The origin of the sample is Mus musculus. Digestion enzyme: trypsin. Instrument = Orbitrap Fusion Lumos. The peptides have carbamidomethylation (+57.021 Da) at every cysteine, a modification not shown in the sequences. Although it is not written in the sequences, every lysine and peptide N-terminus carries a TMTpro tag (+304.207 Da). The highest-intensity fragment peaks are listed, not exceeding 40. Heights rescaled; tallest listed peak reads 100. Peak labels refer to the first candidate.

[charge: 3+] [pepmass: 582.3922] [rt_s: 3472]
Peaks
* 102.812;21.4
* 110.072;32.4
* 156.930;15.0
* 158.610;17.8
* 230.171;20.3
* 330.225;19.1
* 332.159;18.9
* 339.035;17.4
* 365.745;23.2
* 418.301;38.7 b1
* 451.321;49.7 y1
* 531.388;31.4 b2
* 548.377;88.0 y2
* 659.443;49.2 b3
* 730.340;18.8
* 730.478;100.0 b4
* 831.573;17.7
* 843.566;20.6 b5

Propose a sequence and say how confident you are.
ILQAIQLLPK
Chance of being right: 99%

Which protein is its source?
Ankyrin repeat and sterile alpha motif domain-containing protein 1B (Anks1b, Q8BIZ1), residues 865 to 874.